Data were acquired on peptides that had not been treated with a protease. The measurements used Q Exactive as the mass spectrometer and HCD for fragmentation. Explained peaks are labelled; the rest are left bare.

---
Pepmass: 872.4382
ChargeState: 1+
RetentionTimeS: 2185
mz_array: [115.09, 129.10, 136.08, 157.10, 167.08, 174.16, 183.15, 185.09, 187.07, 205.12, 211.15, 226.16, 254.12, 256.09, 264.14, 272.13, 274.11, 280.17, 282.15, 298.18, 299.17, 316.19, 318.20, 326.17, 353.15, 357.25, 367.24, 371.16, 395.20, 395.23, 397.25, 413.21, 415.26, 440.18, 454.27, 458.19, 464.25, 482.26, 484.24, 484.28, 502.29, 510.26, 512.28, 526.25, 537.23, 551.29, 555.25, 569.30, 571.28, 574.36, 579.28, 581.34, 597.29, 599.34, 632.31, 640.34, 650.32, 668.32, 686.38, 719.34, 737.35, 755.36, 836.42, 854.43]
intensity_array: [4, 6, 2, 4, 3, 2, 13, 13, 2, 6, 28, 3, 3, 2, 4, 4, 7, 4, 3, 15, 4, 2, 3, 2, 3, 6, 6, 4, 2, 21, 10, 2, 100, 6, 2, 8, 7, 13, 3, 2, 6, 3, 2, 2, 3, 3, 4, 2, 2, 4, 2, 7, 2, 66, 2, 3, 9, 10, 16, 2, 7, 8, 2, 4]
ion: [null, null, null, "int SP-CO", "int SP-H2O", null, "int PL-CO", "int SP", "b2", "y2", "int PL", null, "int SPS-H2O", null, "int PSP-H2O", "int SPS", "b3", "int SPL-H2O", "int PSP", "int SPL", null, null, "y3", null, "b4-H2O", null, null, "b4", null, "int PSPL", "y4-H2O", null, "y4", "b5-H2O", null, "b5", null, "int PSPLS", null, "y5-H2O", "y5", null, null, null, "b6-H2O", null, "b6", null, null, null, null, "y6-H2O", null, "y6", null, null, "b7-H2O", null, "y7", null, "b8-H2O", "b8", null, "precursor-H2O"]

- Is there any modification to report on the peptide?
  No modification to report.

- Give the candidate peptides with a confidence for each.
  DASPSPLSV (confidence 0.99)

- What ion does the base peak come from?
  m/z 415.26, ion y4, the last 4 residues (PLSV), charge 1+.